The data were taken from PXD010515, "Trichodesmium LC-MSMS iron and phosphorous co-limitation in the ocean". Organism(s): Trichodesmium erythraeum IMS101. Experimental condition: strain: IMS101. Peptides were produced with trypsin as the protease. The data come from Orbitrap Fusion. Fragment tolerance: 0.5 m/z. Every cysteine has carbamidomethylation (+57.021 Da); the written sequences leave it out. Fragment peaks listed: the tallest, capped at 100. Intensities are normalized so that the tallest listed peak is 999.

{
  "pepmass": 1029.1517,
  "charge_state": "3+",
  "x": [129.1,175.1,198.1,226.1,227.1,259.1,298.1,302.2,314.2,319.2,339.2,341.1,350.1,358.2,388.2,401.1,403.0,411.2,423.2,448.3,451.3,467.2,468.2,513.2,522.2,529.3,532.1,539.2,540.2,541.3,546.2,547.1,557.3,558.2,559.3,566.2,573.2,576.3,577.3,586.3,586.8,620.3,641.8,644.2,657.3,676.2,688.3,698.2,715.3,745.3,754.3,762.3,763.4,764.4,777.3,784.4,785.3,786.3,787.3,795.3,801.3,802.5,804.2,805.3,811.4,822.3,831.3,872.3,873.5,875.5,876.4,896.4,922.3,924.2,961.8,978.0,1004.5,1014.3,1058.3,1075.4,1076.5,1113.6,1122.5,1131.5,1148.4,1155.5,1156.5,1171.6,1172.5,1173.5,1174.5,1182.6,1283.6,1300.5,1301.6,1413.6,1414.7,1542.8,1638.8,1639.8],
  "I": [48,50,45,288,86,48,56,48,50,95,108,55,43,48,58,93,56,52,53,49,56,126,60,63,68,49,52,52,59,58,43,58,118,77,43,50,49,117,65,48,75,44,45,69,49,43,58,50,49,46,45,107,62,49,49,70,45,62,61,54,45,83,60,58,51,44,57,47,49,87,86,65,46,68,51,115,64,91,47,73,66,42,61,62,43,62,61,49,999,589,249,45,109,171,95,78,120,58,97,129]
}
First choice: EEMNATGAQECLLPQLQPAELWQESGR
Match probability: 98%
Modifications: only the fixed ones
Molecular formula: C130H205N37O46S2
Calculated mass: 3084.4281 Da
Explained intensity: 40%
Cleavages seen: 15 of 26
Measured neutral mass: 3084.433 Da
Marked peaks: 1172.5: y(10), 1173.5: y(10) 13C, 1300.5: y(11), 557.3: b(5)-18, 576.3: y(5), 1283.6: y(11)-17, 762.3: y(6), 1638.8: y(14), 319.2: y(3), 1301.6: y(11) 13C, 875.5: y(7), 1413.6: y(12), 586.8: y(10)^2+, 1075.4: y(9), 1004.5: y(8), 786.3: b(8)-18, 1155.5: y(10)-17, 763.4: y(6) 13C, 804.2: b(8), 175.1: y(1), 448.3: y(4), 259.1: b(2), 745.3: y(6)-17, 676.2: b(6)